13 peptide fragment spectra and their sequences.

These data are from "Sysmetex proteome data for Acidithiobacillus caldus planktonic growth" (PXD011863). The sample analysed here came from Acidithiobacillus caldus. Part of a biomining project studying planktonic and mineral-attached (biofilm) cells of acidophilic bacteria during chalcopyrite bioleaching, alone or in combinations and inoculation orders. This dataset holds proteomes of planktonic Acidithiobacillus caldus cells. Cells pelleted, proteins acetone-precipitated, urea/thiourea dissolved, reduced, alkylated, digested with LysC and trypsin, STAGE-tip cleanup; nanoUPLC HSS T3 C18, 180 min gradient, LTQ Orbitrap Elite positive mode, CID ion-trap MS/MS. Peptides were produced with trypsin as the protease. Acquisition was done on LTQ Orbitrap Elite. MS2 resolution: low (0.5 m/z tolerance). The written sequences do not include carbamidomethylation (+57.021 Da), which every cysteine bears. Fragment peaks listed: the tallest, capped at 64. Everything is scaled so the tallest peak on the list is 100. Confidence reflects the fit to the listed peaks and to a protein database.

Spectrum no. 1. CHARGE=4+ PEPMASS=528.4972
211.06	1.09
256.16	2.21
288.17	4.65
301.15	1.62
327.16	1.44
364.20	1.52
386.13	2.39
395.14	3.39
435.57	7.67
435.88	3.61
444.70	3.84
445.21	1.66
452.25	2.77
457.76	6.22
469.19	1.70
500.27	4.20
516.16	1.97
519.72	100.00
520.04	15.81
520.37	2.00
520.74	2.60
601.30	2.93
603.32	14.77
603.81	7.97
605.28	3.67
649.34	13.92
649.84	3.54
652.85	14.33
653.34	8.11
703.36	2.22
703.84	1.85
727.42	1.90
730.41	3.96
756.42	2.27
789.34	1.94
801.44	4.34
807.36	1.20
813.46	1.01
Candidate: MRESDSTVDNESQRSELK
Chance of being right: 90%
Runners-up: n/a
Formula: C82H139N27O36S
Share of listed intensity explained: 15%
Bond coverage: 4 of 17
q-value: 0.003
Source protein: RNA polymerase sigma factor RpoD (rpoD, A0A1E7YWU9)
Matched peaks: 288.17 b2, 601.30 b5-H2O, 603.32 y10 2+, 652.85 y11 2+, 703.36 y12 2+

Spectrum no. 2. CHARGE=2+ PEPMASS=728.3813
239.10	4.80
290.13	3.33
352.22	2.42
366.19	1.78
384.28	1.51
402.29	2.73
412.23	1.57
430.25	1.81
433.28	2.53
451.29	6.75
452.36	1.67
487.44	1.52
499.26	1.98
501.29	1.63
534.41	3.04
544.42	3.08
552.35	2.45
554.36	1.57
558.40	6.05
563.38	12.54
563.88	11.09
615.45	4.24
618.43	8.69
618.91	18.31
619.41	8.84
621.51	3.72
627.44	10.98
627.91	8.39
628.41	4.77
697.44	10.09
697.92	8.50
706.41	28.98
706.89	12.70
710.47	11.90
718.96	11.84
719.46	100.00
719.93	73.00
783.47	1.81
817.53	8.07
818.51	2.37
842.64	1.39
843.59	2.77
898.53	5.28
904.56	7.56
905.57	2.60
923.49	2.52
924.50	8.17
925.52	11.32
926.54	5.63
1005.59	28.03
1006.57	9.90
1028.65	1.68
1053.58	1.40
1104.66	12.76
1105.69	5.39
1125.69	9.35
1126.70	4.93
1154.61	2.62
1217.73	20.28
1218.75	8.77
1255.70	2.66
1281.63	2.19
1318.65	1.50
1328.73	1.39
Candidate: HTLVTSGSDQAALR
Chance of being right: 99%
Runners-up: n/a
Formula: C60H102N20O22
Share of listed intensity explained: 43%
Bond coverage: 8 of 13
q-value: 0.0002
Source protein: Large ribosomal subunit protein bL35 (rpmI, A0A1E7YX26)
Matched peaks: 239.10 b2, 352.22 b3, 433.28 b4-H2O, 451.29 b4, 452.36 b4 13C, 534.41 b5-H2O, 552.35 b5, 558.40 y5, 621.51 b6-H2O, 719.46 precursor-H2O 2+, 783.47 b8, 817.53 y8, 818.51 y8 13C, 898.53 b9, 904.56 y9, 905.57 y9 13C, 1005.59 y10, 1006.57 y10 13C, 1104.66 y11, 1105.69 y11 13C, 1217.73 y12, 1218.75 y12 13C, 1281.63 b13

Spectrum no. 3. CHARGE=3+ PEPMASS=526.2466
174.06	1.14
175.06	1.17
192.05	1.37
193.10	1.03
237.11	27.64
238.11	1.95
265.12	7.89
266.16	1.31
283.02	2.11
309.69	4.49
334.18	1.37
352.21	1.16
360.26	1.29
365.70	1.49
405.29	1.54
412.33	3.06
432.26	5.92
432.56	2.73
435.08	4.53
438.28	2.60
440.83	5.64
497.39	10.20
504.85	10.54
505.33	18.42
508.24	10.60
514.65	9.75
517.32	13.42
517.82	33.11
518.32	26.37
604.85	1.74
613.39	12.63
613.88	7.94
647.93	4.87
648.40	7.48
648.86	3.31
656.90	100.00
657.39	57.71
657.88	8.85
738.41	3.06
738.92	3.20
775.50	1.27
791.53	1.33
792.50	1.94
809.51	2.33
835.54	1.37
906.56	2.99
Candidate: TYSNSLNHYHGQR
Chance of being right: 99%
Runners-up: n/a
Formula: C67H97N23O22
Share of listed intensity explained: 38%
Bond coverage: 4 of 12
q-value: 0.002
Matched peaks: 237.11 a2, 265.12 b2, 497.39 y4, 613.39 y10 2+, 647.93 y11-H2O 2+, 656.90 y11 2+, 738.41 y12 2+

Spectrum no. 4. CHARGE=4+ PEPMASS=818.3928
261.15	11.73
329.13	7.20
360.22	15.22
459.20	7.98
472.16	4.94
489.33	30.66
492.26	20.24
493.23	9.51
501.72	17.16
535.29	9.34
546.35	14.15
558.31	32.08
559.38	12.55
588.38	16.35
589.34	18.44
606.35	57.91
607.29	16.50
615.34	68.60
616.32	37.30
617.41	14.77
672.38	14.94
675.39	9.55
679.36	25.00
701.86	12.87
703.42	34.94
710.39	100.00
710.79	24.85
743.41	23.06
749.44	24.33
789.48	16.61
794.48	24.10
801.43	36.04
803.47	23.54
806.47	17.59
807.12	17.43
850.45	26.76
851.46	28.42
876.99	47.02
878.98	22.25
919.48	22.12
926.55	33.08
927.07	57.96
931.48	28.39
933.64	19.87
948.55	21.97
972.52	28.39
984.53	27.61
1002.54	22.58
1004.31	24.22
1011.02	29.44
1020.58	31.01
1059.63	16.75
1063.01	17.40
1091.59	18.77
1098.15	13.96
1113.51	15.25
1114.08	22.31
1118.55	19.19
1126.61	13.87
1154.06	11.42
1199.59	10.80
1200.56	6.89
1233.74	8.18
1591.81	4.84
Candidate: QDQYAPMSVAEQAVSLFTASSGALDDVEVNK
Chance of being right: 99%
Runners-up: n/a
Formula: C140H220N36O52S
Share of listed intensity explained: 46%
Bond coverage: 17 of 30
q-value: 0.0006
Source protein: ATP synthase subunit alpha (atpA, A0A1E7YX58)
Matched peaks: 261.15 y2, 360.22 y3, 472.16 y4-NH3, 489.33 y4, 535.29 b4, 546.35 b10 2+, 588.38 y5, 589.34 b5-NH3, 606.35 b5, 607.29 b5 13C, 703.42 y6 or b6, 710.39 b13 2+, 794.48 b15-H2O 2+, 801.43 y7-NH3, 803.47 b15 2+, 806.47 a7, 876.99 y17 2+, 926.55 y18 2+, 931.48 y8, 933.64 b17 2+, 1002.54 y9, 1020.58 b9, 1059.63 y10, 1063.01 b20 2+, 1091.59 b10, 1233.74 y12

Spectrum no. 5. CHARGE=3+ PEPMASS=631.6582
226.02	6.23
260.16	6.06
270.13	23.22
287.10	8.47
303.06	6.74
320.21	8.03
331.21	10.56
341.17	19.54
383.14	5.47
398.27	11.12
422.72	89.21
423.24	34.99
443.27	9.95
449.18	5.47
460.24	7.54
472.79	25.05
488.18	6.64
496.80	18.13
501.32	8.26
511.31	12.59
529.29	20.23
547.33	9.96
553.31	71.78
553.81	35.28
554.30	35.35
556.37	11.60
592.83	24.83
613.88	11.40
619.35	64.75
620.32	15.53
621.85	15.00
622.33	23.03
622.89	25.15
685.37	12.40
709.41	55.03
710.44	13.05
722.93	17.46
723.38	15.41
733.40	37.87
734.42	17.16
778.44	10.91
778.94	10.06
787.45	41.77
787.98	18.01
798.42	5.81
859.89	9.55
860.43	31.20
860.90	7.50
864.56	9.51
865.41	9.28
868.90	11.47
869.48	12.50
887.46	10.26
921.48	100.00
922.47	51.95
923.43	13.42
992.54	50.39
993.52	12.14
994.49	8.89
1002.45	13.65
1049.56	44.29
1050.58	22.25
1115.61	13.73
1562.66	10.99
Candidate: YRELFPQDAAELERR
Chance of being right: 99%
Runners-up: n/a
Formula: C83H129N25O26
Share of listed intensity explained: 30%
Bond coverage: 8 of 14
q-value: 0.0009
Source protein: Transketolase (BAE27_14770, A0A1E7YWH2)
Matched peaks: 287.10 y4 2+, 303.06 b2-NH3, 320.21 b2, 331.21 y2, 422.72 y7 2+, 443.27 y3-NH3, 449.18 b3, 460.24 y3, 556.37 y4-NH3, 592.83 y10 2+, 685.37 y5-NH3, 709.41 b5, 710.44 b5 13C, 722.93 y12 2+, 778.44 a6 or y13-H2O 2+, 787.45 y13 2+, 859.89 b14 2+, 1049.56 b8, 1050.58 b8 13C, 1562.66 b13

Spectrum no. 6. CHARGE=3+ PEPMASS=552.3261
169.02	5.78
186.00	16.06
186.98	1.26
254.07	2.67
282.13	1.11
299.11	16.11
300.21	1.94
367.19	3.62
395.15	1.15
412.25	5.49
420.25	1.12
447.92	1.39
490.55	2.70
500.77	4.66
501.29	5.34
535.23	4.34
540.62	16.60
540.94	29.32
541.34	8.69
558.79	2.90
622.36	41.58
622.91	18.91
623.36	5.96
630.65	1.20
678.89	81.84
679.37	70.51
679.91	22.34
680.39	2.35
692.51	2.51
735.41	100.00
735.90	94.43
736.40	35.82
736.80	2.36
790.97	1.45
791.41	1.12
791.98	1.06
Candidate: GQILQDPFLNLLRK
Chance of being right: 90%
Runners-up: n/a
Formula: C76H127N21O20
Share of listed intensity explained: 45%
Bond coverage: 5 of 13
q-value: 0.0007
Source protein: RNA-binding protein Hfq (hfq, A0A1E7YTU3)
Matched peaks: 169.02 b2-NH3, 186.00 b2, 299.11 b3, 412.25 b4, 501.29 y8 2+, 558.79 y9 2+, 622.36 y10 2+, 678.89 y11 2+, 735.41 y12 2+

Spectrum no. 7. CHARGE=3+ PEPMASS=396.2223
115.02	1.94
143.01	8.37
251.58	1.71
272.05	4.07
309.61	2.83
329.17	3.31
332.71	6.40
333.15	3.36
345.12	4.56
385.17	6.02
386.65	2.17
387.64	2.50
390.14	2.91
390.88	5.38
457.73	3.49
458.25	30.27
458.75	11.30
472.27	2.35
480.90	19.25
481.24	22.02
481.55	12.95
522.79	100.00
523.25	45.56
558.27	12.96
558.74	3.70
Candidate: AAEIIASAERR
Chance of being right: 99%
Runners-up: n/a
Formula: C49H87N17O17
Share of listed intensity explained: 54%
Bond coverage: 6 of 10
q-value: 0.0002
Source protein: ATP synthase subunit b (atpF, A0A1E7YIZ8)
Matched peaks: 115.02 a2, 143.01 b2, 272.05 b3, 309.61 y5 2+, 345.12 y6 2+, 385.17 b4, 458.25 y8 2+, 522.79 y9 2+, 558.27 y10 2+

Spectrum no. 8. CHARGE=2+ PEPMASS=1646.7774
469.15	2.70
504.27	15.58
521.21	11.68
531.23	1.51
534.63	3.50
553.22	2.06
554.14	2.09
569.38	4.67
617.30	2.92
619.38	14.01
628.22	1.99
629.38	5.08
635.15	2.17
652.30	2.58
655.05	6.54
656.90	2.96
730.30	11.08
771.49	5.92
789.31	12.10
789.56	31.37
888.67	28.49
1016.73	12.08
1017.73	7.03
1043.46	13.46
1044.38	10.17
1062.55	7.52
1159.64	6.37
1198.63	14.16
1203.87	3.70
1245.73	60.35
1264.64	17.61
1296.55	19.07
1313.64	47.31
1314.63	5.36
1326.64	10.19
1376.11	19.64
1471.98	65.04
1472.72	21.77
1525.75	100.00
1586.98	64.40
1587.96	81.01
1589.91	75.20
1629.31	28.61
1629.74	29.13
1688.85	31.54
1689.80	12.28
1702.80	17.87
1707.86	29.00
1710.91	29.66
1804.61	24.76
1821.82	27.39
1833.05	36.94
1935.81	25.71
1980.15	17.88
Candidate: DQGPGSESSYAPHFMDDLLSAAGAVAVDFPLK
Chance of being right: 90%
Runners-up: n/a
Formula: C146H218N36O49S
Share of listed intensity explained: 46%
Bond coverage: 10 of 31
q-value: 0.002
Matched peaks: 504.27 y4, 619.38 y5, 730.30 a8, 771.49 y7-H2O, 789.56 y7, 888.67 y8, 1016.73 y10, 1017.73 y10 13C, 1062.55 b11-NH3, 1159.64 b12-NH3, 1245.73 y13, 1296.55 b13-NH3, 1313.64 b13, 1314.63 b13 13C, 1471.98 y15, 1586.98 y16, 1688.85 b16-H2O, 1689.80 b16-H2O 13C, 1821.82 b17, 1833.05 y18, 1980.15 y19

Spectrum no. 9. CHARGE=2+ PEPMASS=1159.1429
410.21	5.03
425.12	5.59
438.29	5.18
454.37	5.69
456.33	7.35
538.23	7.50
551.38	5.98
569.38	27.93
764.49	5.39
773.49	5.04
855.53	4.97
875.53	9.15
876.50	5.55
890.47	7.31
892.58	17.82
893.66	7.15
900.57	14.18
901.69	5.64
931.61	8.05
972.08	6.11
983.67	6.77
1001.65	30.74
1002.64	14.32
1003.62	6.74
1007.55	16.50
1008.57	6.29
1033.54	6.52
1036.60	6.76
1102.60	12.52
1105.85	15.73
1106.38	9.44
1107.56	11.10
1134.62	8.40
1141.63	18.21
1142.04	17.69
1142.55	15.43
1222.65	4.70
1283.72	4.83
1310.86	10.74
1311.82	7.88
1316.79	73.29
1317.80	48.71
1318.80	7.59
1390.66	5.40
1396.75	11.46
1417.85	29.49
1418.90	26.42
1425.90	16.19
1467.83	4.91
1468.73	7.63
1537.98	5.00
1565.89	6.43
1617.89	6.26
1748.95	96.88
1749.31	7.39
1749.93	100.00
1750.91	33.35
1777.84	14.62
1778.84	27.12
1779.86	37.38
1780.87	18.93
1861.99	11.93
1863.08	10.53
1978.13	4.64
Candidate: KLVDLPSFTPIVDQYGNAIVK
Chance of being right: 90%
Runners-up: n/a
Formula: C108H173N25O31
Share of listed intensity explained: 51%
Bond coverage: 8 of 20
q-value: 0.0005
Source protein: Probable periplasmic serine endoprotease DegP-like (BAE27_11610, A0A1E7YVL6)
Matched peaks: 438.29 b4-H2O, 456.33 b4, 551.38 b5-H2O, 569.38 b5, 764.49 y7, 892.58 y8, 893.66 y8 13C, 900.57 b8, 901.69 b8 13C, 931.61 y17 2+, 983.67 b9-H2O, 1001.65 b9, 1002.64 b9 13C, 1007.55 y9, 1008.57 y9 13C, 1036.60 b19 2+, 1310.86 b12, 1311.82 b12 13C, 1316.79 y12, 1317.80 y12 13C, 1417.85 y13, 1418.90 y13 13C, 1425.90 b13, 1748.95 y16, 1861.99 y17, 1863.08 y17 13C

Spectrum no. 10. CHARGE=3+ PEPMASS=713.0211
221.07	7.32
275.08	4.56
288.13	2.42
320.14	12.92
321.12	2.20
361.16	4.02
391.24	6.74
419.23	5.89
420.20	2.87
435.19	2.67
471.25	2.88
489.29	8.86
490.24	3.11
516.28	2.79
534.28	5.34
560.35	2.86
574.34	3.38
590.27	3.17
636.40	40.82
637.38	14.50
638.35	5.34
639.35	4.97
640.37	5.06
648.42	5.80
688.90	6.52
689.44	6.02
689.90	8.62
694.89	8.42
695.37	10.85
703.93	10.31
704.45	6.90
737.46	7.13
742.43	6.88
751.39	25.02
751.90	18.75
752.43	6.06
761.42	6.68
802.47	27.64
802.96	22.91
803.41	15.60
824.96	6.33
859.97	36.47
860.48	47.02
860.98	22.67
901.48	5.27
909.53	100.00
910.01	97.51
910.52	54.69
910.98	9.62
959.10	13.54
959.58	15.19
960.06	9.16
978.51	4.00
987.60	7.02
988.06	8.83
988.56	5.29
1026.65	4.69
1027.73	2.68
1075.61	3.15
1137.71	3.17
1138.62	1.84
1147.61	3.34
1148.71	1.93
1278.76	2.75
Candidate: YGVVDARPWDDNIFQVSR
Chance of being right: 99%
Runners-up: n/a
Formula: C96H141N27O29
Share of listed intensity explained: 44%
Bond coverage: 12 of 17
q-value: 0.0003
Source protein: UTP--glucose-1-phosphate uridylyltransferase (BAE27_07965, A0A1E7YMH2)
Matched peaks: 221.07 b2, 320.14 b3, 361.16 y3, 391.24 a4, 419.23 b4, 471.25 y4-H2O, 489.29 y4, 490.24 y4 13C, 516.28 b5-H2O, 534.28 b5, 636.40 y5, 637.38 y5 13C, 640.37 y10 2+, 688.90 y11 2+, 694.89 b12 2+, 751.39 b13 2+, 761.42 b7, 802.47 y13 2+, 824.96 b14 2+, 859.97 y14 2+, 909.53 y15 2+, 959.10 y16 2+, 978.51 y8, 987.60 y17 2+

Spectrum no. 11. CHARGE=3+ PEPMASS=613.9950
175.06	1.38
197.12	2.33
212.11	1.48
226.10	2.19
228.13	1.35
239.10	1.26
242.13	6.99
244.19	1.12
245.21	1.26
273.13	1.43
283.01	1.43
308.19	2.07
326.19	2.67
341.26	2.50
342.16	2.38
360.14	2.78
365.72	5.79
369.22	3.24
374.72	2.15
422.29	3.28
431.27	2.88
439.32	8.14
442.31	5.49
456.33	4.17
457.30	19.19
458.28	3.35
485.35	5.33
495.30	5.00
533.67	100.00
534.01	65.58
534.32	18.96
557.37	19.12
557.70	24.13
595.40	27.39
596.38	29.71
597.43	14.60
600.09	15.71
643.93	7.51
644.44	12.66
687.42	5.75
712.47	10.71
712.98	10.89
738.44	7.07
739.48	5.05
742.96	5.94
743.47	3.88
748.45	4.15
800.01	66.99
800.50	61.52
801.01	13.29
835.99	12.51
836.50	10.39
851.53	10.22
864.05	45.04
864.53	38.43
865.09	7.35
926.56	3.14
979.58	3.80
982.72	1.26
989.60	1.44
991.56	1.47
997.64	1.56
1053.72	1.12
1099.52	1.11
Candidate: IGAPQSGHIQLGETLYR
Chance of being right: 99%
Runners-up: n/a
Formula: C81H130N24O25
Share of listed intensity explained: 43%
Bond coverage: 11 of 16
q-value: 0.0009
Source protein: Uncharacterized protein (BAE27_08260, A0A1E7YU99)
Matched peaks: 226.10 y3 2+, 242.13 b3, 341.26 y5 2+, 365.72 b8-H2O 2+, 374.72 b8 2+, 422.29 b9-H2O 2+, 431.27 b9 2+, 439.32 a5, 533.67 y14 3+, 534.32 y4-H2O, 557.70 y15 3+, 643.93 y11 2+, 687.42 y12 2+, 738.44 y6, 748.45 b8, 800.01 y14 2+, 851.53 y7, 864.05 y16 2+, 979.58 y8, 989.60 b10

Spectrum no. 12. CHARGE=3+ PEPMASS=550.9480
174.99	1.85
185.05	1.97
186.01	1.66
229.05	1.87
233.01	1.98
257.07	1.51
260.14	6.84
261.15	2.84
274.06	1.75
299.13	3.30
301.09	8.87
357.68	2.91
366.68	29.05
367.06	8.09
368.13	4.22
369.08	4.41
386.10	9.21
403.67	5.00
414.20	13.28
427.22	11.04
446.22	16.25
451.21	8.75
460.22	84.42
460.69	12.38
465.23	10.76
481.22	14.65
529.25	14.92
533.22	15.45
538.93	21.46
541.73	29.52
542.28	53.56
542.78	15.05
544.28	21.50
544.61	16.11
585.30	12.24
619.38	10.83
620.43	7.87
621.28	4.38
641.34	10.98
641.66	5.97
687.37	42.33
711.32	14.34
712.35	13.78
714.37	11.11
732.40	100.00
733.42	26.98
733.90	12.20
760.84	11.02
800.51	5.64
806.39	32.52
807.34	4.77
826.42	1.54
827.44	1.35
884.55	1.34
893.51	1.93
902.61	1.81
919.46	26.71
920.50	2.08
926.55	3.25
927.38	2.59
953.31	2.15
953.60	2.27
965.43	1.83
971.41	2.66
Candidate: ARAASMSMIPTSTGAAK
Chance of being right: 90%
Runners-up: n/a
Formula: C67H119N21O23S2
Share of listed intensity explained: 40%
Bond coverage: 4 of 16
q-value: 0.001
Matched peaks: 299.13 b3, 357.68 y8-H2O 2+, 366.68 y8 2+, 403.67 b8 2+, 451.21 b9-H2O 2+, 460.22 b9 2+, 641.34 y13 2+, 732.40 y8, 733.42 y8 13C, 806.39 b8, 807.34 b8 13C, 919.46 b9, 920.50 b9 13C

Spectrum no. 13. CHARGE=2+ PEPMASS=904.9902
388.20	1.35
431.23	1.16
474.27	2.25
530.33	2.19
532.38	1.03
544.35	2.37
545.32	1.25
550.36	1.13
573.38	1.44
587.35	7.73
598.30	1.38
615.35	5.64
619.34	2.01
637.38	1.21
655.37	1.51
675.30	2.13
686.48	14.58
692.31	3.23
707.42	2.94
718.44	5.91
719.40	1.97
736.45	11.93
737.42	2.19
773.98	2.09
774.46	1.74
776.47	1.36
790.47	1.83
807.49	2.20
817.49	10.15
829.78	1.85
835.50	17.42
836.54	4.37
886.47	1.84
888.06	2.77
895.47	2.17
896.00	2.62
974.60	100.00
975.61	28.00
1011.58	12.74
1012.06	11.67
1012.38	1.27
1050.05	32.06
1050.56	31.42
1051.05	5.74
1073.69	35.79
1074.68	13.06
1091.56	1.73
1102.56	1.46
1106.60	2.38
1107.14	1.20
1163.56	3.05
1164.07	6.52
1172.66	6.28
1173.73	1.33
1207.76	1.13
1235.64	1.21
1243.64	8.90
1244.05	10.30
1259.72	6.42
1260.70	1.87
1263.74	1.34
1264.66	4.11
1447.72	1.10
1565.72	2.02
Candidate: VYVGMSVVPGLYALNAR
Chance of being right: 99%
Runners-up: n/a
Formula: C83H133N21O22S
Share of listed intensity explained: 57%
Bond coverage: 7 of 16
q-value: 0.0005
Source protein: TetH (tetH, A4ZV25)
Matched peaks: 544.35 y5, 550.36 b5, 619.34 b6-H2O, 637.38 b6, 707.42 y6, 718.44 b7-H2O, 719.40 b7-H2O 13C, 736.45 b7, 737.42 b7 13C, 773.98 y15 2+, 807.49 a8, 817.49 b8-H2O, 835.50 b8, 836.54 b8 13C, 896.00 precursor-H2O 2+, 974.60 y9, 975.61 y9 13C, 1073.69 y10, 1074.68 y10 13C, 1172.66 y11, 1173.73 y11 13C, 1259.72 y12, 1260.70 y12 13C